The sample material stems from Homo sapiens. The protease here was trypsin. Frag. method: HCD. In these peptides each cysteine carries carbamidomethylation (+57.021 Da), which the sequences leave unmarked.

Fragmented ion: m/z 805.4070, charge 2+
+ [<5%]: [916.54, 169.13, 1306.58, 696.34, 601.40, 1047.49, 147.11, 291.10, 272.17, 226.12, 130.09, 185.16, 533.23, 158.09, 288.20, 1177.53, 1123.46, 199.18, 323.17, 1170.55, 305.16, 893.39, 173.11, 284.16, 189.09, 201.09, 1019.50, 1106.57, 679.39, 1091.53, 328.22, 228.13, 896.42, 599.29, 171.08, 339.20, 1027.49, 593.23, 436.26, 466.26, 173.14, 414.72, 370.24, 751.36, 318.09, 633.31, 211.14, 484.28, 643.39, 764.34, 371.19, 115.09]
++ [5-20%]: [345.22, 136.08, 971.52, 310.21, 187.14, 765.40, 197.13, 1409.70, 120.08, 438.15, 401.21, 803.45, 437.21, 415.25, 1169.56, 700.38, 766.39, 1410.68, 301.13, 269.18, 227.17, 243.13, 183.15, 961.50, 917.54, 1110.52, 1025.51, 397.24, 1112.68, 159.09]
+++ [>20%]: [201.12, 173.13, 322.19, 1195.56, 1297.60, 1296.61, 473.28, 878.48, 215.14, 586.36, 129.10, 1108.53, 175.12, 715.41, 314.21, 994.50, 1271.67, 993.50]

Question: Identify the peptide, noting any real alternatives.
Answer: SLLTSDDYELGAGIR
Conf.: very high

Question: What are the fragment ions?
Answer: 175.12 = y1 | 288.20 = y2 | 345.22 = y3 | 473.28 = y5 | 586.36 = y6 | 715.41 = y7 | 878.48 = y8 | 993.50 = y9 | 1108.53 = y10 | 1195.56 = y11 | 1296.61 = y12 | 1409.70 = y13 | 201.12 = b2 | 314.21 = b3 | 415.25 = b4 | 158.09 = y1-17 | 1177.53 = y11-18 | 696.34 = y13-18^2+ | 397.24 = b4-18 | 484.28 = b5-18 | 599.29 = b6-18 | 173.13 = a2 | 171.08 = int(TS-18) | 187.14 = int(LT-28) | 189.09 = int(TS) | 197.13 = int(LT-18) | 199.18 = int(LL-28) | 215.14 = int(LT) | 227.17 = int(LL) | 243.13 = int(EL) | 310.21 = int(LLT-18) | 318.09 = int(SDD) | 328.22 = int(LLT) | 371.19 = int(ELGA) | 136.08 = Imm-Y | 994.50 = y9 iso1 | 1297.60 = y12 iso1

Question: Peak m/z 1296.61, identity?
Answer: mz=1296.61; ion=y12; description=the last 12 residues (TSDDYELGAGIR), charge 1+